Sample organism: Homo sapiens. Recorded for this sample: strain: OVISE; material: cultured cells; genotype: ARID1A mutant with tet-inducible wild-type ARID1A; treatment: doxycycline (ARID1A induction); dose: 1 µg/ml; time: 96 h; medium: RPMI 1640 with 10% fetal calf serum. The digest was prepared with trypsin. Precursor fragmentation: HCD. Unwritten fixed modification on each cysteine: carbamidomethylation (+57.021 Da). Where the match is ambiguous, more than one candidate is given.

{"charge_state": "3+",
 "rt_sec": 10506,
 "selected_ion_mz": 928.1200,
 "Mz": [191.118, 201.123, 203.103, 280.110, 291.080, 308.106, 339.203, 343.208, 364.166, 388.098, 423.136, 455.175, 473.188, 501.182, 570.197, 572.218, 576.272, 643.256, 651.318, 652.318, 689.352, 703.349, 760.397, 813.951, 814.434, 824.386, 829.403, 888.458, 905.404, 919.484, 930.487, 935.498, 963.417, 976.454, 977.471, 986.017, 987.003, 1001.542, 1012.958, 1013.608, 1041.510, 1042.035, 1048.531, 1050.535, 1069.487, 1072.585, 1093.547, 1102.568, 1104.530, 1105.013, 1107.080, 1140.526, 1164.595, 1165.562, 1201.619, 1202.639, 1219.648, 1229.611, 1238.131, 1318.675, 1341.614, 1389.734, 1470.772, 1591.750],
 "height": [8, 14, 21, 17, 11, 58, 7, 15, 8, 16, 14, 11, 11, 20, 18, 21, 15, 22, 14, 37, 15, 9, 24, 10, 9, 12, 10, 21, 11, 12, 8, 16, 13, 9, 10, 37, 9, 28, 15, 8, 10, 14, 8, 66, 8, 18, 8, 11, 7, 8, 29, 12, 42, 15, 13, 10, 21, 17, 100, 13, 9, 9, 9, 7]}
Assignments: y5+ 576.272 | y6+ 689.352 | y7+ 760.397 | y8+ 888.458 | y9+ 1001.542 | y10+ 1102.568 | y14+ 1470.772 | y15++ 813.951 | y17++ 935.498 | y18++ 986.017 | y19++ 1050.535 | y20++ 1107.080 | y21++ 1164.595 | y22++ 1238.131 | b2+ 308.106 | b3+ 455.175 | b4+ 570.197 | y19-NH3++ 1042.035 | y22-NH3++ 1229.611 | a2+ 280.110 | int. LS 201.123 | int. CFD 423.136
Proposed peptide: FCFDIETNERPGTITLQALSEANR (confidence 99%)
Modified residues: only the fixed ones | Error: -0.4 ppm | Intensity explained: 53% | Bond coverage: 14 of 23 | From protein: Oligophrenin-1 (OPHN1, O60890) | Position in protein: 333-356 | Measured neutral mass: 2781.338 Da | Residues whose order the peaks leave open: F1-C2, N8-E9, P11-I14, S20-R24